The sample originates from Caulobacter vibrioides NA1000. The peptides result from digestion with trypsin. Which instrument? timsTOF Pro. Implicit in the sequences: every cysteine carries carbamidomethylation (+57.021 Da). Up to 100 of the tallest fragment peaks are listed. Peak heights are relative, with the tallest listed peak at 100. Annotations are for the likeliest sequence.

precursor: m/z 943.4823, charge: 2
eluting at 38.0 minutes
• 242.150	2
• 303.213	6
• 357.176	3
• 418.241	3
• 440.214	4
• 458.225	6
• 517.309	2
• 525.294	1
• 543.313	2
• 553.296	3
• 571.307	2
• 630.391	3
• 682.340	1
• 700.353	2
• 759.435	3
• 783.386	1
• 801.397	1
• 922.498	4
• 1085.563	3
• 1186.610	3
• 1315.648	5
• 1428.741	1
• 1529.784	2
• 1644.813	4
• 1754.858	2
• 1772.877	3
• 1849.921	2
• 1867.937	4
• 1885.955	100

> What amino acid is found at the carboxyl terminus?
Arginine [R].

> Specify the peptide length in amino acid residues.
Residues: 15.

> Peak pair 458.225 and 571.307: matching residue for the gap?
The step is 113.082; leucine or isoleucine (L/I) has residue mass 113.084 and matches it.

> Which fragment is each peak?
303.213  y2 +KR
418.241  y3 +D
517.309  y4 +V
630.391  y5 +L
759.435  y6 +E
922.498  y7 +Y
1085.563  y8 +Y
1186.610  y9 +T
1315.648  y10 +E
1428.741  y11 +I
1529.784  y12 +T
1644.813  y13 +D
1772.877  y14 +Q
242.150  b2 +LQ
357.176  b3 +D
458.225  b4 +T
571.307  b5 +I
700.353  b6 +E
801.397  b7 +T
1754.858  y14-18
440.214  b4-18
553.296  b5-18
682.340  b6-18
783.386  b7-18
543.313  a5
1885.955  p

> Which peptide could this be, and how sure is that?
1) LQDTIETYYELVDKR (confident, 99%)